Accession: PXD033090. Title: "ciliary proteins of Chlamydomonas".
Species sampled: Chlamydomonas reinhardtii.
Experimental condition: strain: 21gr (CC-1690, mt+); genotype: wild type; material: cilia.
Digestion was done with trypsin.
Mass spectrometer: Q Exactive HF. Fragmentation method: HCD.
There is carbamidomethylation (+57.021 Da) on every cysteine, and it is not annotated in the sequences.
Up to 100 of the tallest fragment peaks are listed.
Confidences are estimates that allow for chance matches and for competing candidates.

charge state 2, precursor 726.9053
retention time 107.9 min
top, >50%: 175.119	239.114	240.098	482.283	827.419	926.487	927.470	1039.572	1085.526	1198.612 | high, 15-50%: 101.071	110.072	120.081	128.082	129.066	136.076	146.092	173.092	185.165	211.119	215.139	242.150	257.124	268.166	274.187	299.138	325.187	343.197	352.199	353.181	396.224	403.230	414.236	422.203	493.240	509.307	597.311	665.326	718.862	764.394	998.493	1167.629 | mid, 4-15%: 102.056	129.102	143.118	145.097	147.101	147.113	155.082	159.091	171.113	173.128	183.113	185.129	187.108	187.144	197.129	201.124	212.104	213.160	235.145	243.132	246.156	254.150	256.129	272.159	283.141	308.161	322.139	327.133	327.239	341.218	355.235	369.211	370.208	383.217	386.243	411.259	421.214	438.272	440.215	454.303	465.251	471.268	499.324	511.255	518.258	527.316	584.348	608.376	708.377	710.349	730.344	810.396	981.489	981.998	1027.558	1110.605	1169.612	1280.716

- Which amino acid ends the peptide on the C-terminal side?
  Residue: arginine (R).

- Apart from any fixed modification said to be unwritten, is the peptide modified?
  The answer is no.

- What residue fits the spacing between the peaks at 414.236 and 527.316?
  Between the peaks lies a gap of 113.080, matching leucine or isoleucine (L/I), for which the residue mass is 113.084.

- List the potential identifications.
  {"ATLGALVVMDVHAR": 0.99}

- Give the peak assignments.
  175.119 (y1), 246.156 (y2), 383.217 (y3), 482.283 (y4), 597.311 (y5), 827.419 (y7), 926.487 (y8), 1039.572 (y9), 1110.605 (y10), 1167.629 (y11), 1280.716 (y12), 173.092 (b2), 343.197 (b4), 414.236 (b5), 527.316 (b6), 810.396 (y7-NH3), 155.082 (b2-H2O), 268.166 (b3-H2O), 325.187 (b4-H2O), 396.224 (b5-H2O), 509.307 (b6-H2O), 608.376 (b7-H2O), 145.097 (a2), 499.324 (a6), 242.150 (internal LGA), 254.150 (internal TLG-H2O), 272.159 (internal TLG), 341.218 (internal GALV), 355.235 (internal LGAL), 110.072 (imm(H))

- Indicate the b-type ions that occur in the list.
  b2, b4, b5 and b6.

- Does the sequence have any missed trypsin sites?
  There are none.

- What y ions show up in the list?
  y1, y2, y3, y4, y5, y7, y8, y9, y10, y11 and y12.

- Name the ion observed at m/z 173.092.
  The ion b2 gives the peak at m/z 173.092; it corresponds to the first 2 residues (AT), charge 1+.